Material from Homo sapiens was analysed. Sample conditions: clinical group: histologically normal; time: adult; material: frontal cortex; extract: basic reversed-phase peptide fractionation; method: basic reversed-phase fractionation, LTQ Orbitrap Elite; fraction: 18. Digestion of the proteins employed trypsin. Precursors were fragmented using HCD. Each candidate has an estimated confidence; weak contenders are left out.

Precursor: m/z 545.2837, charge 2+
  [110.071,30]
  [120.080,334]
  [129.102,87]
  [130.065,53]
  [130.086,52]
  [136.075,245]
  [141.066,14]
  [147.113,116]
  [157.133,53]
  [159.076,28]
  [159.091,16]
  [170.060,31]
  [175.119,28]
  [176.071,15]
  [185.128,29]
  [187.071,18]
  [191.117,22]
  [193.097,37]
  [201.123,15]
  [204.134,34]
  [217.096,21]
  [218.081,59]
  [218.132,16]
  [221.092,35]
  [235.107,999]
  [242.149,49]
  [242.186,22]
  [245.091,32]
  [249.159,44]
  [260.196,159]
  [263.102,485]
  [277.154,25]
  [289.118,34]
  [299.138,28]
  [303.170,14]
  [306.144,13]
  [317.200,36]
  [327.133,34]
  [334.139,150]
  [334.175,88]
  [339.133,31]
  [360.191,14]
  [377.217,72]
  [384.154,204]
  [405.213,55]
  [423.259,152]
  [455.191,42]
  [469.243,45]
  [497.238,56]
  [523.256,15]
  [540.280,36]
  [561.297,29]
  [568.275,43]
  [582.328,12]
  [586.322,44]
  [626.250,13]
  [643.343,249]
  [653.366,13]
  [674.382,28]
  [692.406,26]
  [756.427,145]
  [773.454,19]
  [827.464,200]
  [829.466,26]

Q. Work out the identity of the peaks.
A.
Imm-F	120.08
y1-18	129.10
y1-17	130.09
Imm-Y	136.08
y1	147.11
internal-AI-28	157.13
internal-AI	185.13
internal-GY-28	193.10
internal-GY	221.09
a2	235.11
internal-AIG	242.15
y2-18	242.19
b2-18	245.09
internal-YL-28	249.16
y2	260.20
b2	263.10
internal-YL	277.15
internal-YY-28	299.14
a3	306.14
internal-YY	327.13
b3	334.14
internal-IGY	334.18
internal-GYY	384.15
internal-AIGY	405.21
y3	423.26
internal-IGYY	497.24
y4	586.32
y5	643.34
y6	756.43
y7	827.46

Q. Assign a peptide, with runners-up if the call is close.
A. {"N(+0.98)FAIGYYLK": "high"}

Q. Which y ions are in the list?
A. y1, y2, y3, y4, y5, y6 and y7.

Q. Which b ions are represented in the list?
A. b2 and b3.

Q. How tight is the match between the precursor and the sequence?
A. m/z calculated: 545.2844. Resulting error: -1.3 ppm.